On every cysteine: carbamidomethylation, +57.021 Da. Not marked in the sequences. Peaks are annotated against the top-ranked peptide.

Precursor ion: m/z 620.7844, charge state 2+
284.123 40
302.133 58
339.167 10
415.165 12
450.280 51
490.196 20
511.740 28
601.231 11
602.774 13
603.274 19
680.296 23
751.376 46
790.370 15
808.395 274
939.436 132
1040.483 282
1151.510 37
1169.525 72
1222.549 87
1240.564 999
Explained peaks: 450.280 y3 +FRK, 751.376 y6 +EGD, 808.395 y7 +G, 939.436 y8 +M, 1040.483 y9 +T, 1169.525 y10 +E, 302.133 b3 +AET, 490.196 b5 +MG, 511.740 y9-H2O²⁺, 1151.510 y10-H2O, 284.123 b3-H2O, 415.165 b4-H2O, 601.231 b6-H2O, 1240.564 precursor
Interpretation: AETMGEGDFRK (prob. 99%)
Formula: C51H81N15O19S | Precursor mass error: -0.9 ppm | Share of listed intensity explained: 93% | Protein: Aldo/keto reductase family protein (CCNA_03097, A0A0H3CCD3) | Measured neutral mass: 1239.554 Da | Residues whose order the peaks leave open: E6-D8, F9-K11

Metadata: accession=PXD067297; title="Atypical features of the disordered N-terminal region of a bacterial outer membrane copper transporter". The sample under study is from Caulobacter vibrioides NA1000. Proteins were digested with trypsin. Acquisition was done on timsTOF Pro.